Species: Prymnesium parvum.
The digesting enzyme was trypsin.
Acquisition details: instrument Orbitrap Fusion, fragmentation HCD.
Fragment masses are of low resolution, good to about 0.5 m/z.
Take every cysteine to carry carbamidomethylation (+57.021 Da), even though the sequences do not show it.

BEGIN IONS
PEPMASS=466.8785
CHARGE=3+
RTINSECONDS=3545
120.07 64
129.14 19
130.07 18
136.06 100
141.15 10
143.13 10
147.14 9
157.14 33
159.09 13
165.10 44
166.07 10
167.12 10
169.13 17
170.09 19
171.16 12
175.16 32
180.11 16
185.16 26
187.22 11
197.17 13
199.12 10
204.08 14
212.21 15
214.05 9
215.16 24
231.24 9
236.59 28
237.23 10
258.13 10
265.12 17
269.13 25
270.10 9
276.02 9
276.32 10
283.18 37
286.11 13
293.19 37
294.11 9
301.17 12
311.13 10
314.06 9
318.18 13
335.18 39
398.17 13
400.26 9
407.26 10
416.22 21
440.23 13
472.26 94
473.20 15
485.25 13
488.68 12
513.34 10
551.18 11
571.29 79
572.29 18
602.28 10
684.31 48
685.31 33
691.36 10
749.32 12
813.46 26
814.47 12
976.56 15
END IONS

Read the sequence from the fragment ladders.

The precursor is at m/z 466.8785, its charge is 3+, and its neutral mass is 1397.614 Da.

y ladder from the C-terminus, baseline water + proton = 19.018:
y1 175.16: +156.14 = R
y2 335.18: +160.02 = C(+57.02)
y3 472.26: +137.08 = H
y4 571.29: +99.03 = V
y5 684.31: +113.02 = L/I
y6 813.46: +129.15 = E
y7 976.56: +163.10 = Y
Spacing between the final y ion and MH+: 422.06 = an open gap

These singly charged ions give only part of the sequence: (422.06 Da)YELVHCR. L = Leu or Ile.

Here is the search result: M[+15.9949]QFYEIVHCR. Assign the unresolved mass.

Gap 422.06 -> M[+15.9949]QF (422.162)
Calculated mass 1397.622 Da; observed 1397.614 Da.

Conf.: confident, 99%
Peaks accounted for:
y1 175.16
y2 335.18
y3 472.26
y3 2+ 236.59
y4 571.29
y5 684.31
y6 813.46
y6 2+ 407.26
y7 976.56
y7 2+ 488.68
y1-H2O 157.14
y2-NH3 318.18
b2-H2O 258.13
F immonium 120.07
Y immonium 136.06
y3 M+1 473.20
y4 M+1 572.29
y6 M+1 814.47